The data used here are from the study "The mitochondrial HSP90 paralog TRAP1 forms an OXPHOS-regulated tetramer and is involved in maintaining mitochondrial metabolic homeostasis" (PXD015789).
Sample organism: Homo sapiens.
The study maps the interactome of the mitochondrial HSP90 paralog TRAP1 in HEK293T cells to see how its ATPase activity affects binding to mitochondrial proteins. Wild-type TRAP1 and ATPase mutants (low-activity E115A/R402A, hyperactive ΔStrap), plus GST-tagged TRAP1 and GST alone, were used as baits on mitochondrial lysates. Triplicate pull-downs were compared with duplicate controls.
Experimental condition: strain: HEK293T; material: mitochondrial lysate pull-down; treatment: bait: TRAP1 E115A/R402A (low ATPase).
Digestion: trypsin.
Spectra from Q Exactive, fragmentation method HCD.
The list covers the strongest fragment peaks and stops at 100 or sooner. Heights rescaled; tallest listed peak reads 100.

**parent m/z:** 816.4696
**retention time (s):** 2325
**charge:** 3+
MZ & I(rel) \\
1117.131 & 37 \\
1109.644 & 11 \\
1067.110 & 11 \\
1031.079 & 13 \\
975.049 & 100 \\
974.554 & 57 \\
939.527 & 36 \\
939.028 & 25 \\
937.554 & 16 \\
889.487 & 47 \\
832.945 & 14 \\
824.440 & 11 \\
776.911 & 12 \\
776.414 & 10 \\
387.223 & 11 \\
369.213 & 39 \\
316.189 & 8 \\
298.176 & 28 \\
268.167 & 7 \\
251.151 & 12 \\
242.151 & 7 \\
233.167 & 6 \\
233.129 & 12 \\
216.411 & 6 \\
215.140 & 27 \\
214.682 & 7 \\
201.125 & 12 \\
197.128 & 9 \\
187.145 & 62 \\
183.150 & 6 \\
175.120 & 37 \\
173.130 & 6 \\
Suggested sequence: TLTAIAVILTNFHDGRPLPIER [0.90]
Modifications: none
Monoisotopic mass: 2446.3696 Da
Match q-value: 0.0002
Species: Homo sapiens
Precursor neutral mass: 2446.387 Da
Fragment annotation: 175.120 y1+, 187.145 a2+, 197.128 b2-H2O+, 215.140 b2+, 298.176 b3-H2O+, 316.189 b3+, 369.213 b4-H2O+, 387.223 b4+, 776.414 y13++, 776.911 y13++ isotope, 824.440 y14-NH3++, 832.945 y14++, 889.487 y15++, 937.554 y8+, 939.028 y16++, 939.527 y16++ isotope, 974.554 y17++, 975.049 y17++ isotope, 1031.079 y18++, 1117.131 y20++